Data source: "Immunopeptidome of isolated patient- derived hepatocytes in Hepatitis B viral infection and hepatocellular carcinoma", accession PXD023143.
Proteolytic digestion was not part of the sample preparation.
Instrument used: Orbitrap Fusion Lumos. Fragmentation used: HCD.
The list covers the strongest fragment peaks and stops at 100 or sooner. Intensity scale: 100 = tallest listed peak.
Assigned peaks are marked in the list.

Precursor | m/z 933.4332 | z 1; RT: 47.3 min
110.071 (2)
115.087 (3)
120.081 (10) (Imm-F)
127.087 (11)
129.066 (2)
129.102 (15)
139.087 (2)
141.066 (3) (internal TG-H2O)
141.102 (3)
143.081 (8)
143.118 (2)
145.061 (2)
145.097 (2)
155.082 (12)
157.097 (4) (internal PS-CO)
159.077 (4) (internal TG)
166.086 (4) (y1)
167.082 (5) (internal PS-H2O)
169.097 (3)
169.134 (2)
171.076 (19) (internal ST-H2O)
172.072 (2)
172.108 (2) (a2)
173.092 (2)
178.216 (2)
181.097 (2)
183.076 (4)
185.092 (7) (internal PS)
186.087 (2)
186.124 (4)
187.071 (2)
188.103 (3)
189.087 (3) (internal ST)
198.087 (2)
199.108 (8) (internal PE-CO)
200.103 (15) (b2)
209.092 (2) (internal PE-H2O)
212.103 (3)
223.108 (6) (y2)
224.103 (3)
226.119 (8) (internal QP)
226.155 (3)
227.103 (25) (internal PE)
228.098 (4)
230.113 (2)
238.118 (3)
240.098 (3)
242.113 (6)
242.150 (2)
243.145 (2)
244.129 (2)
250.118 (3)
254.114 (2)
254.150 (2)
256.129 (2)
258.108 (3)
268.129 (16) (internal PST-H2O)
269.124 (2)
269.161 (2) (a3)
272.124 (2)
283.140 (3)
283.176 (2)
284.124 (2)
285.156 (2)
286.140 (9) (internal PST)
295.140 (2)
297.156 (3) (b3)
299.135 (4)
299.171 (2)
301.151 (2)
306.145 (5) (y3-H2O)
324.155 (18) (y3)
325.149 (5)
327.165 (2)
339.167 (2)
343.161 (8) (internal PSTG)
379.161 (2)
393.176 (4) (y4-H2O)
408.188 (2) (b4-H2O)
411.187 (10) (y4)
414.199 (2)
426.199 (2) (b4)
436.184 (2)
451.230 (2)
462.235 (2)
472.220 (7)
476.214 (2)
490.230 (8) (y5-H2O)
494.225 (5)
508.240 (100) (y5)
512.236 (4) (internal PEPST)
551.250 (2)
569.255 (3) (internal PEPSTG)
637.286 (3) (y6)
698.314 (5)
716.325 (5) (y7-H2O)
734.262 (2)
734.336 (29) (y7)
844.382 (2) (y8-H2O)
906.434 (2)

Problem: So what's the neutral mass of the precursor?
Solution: 932.426 Da, i.e. (m/z − 1.00728) × 1.

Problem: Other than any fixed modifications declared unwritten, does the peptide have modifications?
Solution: Modifications to report: none.

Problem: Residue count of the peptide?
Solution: Residues: 9.

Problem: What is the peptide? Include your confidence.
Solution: AQPEPSTGF
Chance of being right: 99%

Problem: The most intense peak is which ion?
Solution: The signal at m/z 508.240 corresponds to y5, namely the last 5 residues (PSTGF), charge 1+.

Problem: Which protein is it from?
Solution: Transmembrane and ubiquitin-like domain-containing protein 1 (TMUB1, Q9BVT8), residues 81 to 89.

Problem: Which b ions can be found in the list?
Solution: b2, b3 and b4.

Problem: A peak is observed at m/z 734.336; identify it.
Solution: You are looking at y7 at m/z 734.336, which corresponds to the last 7 residues (PEPSTGF), charge 1+.